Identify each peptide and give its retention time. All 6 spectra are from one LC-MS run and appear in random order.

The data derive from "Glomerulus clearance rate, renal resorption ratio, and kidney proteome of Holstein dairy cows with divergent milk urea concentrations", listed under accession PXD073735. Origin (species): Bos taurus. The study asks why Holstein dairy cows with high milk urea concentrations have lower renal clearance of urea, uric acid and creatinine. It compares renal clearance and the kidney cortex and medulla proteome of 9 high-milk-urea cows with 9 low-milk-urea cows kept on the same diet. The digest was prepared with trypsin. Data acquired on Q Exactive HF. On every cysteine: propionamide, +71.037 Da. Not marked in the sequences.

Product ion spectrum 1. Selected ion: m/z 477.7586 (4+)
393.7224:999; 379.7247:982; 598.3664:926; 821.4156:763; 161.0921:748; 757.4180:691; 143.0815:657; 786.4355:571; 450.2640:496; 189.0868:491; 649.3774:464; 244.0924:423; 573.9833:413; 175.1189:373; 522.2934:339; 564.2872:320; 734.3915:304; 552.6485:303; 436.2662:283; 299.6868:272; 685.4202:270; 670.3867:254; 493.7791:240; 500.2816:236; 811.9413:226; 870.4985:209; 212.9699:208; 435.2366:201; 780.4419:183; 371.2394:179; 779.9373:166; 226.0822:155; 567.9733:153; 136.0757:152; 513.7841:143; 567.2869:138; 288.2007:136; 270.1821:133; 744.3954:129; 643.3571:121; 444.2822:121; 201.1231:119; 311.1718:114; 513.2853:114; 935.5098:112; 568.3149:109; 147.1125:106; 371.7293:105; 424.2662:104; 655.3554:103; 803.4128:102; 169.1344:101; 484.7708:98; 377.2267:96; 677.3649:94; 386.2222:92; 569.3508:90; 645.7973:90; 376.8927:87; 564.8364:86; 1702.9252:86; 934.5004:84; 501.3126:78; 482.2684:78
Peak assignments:
175.1189,y1
288.2007,y2
435.2366,y3
564.2872,y4
677.3649,y5
734.3915,y6
821.4156,y7
934.5004,y8
811.9413,y14++
573.9833,y15+++
189.0868,b2
371.2394,y3-CH4SO
500.2816,y4-CH4SO
670.3867,y6-CH4SO
757.4180,y7-CH4SO
803.4128,y7-H2O
870.4985,y8-CH4SO
1702.9252,y15-NH3
161.0921,a2
424.2662,PGLR internal
649.3774,PGLRPQ internal
Potential peptides:
1) STPGLRPQHLSGLEM(ox)IR (prob. 99%)
Retention time: 38.4 min

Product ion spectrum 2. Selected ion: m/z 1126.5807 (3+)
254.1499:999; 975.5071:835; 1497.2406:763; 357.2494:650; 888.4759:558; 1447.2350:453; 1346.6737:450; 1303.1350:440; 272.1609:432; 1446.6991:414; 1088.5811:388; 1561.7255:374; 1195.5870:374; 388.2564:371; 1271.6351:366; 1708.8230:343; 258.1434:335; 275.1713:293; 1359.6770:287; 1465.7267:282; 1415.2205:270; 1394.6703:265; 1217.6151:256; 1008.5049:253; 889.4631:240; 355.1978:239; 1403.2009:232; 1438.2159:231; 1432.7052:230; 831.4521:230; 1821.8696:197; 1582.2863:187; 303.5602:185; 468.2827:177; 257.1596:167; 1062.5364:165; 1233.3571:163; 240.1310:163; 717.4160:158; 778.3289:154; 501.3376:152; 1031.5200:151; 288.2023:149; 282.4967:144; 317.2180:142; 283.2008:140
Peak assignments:
275.1713,y2
388.2564,y3
501.3376,y4
717.4160,y6
831.4521,y7
888.4759,y8
975.5071,y9
1088.5811,y10
1217.6151,y11
1346.6737,y12
1708.8230,y15
1008.5049,y18++
1303.1350,y23++
1359.6770,y24++
1403.2009,y25++
1446.6991,y26++
1497.2406,y27++
1582.2863,y29++
272.1609,b3
257.1596,y2-H2O
258.1434,y2-NH3
1394.6703,y25-NH3++
1438.2159,y26-NH3++
254.1499,b3-H2O
468.2827,b5-H2O
Potential peptides:
1) LTGLTSSISEM(ox)ILGHLFSQEELSGNSELIQK (prob. 99%)
Retention time: 81.9 min

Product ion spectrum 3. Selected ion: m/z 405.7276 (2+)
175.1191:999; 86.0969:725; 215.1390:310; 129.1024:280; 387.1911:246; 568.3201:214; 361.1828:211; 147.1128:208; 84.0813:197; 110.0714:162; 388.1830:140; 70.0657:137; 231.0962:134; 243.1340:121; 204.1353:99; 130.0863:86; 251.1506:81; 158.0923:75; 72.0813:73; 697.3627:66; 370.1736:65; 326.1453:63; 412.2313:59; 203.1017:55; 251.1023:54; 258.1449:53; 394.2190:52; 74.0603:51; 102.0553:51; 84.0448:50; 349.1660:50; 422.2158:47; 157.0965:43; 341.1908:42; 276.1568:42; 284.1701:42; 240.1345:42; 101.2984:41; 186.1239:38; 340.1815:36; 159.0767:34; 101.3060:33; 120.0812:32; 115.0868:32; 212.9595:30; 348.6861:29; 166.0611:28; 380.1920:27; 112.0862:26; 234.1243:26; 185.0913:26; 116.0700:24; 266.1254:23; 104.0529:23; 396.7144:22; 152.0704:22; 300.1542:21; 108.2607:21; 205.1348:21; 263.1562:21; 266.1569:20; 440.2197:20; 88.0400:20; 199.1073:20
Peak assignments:
147.1128,y1
284.1701,y2
341.1908,y3
412.2313,y4
568.3201,y6
697.3627,y7
243.1340,b2
300.1542,b3
129.1024,y1-H2O
130.0863,y1-NH3
394.2190,y4-H2O
340.1815,y7-H2O++
215.1390,a2
266.1254,AGH internal
72.0813,imm V
84.0448,imm E-H2O
84.0813,imm K-NH3
86.0969,imm L/I
102.0553,imm E
110.0714,imm H
Potential peptides:
1) LEGVAGHK (prob. 99%)
Retention time: 9.2 min

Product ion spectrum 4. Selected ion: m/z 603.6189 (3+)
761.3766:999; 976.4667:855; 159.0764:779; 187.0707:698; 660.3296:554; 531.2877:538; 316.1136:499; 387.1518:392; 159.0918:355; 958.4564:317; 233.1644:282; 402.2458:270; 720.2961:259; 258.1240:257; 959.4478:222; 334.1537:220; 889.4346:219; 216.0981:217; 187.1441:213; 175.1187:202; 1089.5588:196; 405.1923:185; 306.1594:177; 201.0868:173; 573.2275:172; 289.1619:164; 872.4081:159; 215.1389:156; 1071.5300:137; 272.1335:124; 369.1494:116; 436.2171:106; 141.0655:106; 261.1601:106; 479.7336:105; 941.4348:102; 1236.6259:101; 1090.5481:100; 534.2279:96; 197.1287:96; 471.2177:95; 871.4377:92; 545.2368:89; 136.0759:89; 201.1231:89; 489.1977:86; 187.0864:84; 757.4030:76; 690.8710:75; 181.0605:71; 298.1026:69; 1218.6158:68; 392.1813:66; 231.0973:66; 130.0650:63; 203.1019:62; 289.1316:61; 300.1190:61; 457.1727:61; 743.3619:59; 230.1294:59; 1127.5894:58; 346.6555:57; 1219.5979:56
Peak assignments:
175.1187,y1
289.1619,y2
402.2458,y3
531.2877,y4
660.3296,y5
761.3766,y6
889.4346,y7
976.4667,y8
1089.5588,y9
1236.6259,y10
187.0707,b2
316.1136,b3
387.1518,b4
573.2275,b5
720.2961,b6
272.1335,y2-NH3
743.3619,y6-H2O
872.4081,y7-NH3
436.2171,y7-H2O++
958.4564,y8-H2O
959.4478,y8-NH3
479.7336,y8-H2O++
1218.6158,y10-H2O
1219.5979,y10-NH3
298.1026,b3-H2O
159.0764,a2
545.2368,a5
201.0868,AE internal
201.1231,IS internal
203.1019,TE-CO internal
216.0981,SQ internal
230.1294,AW-CO internal
231.0973,TE internal
233.1644,FI-CO internal
258.1240,AW internal
261.1601,FI internal
306.1594,WF-CO internal
334.1537,WF internal
405.1923,AWF internal
159.0918,imm W
Potential peptides:
1) DAEAWFISQTEELNR (prob. 99%)
Retention time: 78.6 min

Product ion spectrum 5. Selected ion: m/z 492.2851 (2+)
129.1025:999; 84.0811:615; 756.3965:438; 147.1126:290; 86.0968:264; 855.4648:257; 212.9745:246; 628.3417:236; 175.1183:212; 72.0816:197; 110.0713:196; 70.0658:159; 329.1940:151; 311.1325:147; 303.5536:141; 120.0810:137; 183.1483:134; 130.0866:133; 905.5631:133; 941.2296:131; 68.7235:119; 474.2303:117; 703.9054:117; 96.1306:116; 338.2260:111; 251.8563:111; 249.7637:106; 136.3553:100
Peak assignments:
175.1183,y1
329.1940,y3
628.3417,y6
756.3965,y7
855.4648,y8
70.0658,imm P
72.0816,imm V
84.0811,imm K-NH3
86.0968,imm L/I
Potential peptides:
1) KVQGLEGPR (prob. 99%)
Retention time: 14.5 min

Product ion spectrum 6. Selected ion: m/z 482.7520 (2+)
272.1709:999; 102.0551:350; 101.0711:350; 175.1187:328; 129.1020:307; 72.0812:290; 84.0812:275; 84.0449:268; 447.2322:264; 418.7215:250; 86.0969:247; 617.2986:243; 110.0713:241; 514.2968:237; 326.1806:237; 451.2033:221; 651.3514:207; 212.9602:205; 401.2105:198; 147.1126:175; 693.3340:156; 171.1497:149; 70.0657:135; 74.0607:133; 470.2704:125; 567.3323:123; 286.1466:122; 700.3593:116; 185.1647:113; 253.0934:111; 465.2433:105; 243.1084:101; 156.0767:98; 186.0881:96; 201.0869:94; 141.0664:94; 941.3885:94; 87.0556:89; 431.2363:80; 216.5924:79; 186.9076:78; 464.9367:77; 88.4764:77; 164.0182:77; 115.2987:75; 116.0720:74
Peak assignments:
175.1187,y1
272.1709,y2
401.2105,y3
514.2968,y4
651.3514,y5
326.1806,y5++
418.7215,y8++
447.2322,y9++
186.0881,b3
243.1084,b4
451.2033,b6
693.3340,b8
101.0711,a2
70.0657,imm P
84.0449,imm E-H2O
86.0969,imm L/I
102.0551,imm E
110.0713,imm H
Potential peptides:
1) AGGGAHIEPR (prob. 99%)
Retention time: 9.7 min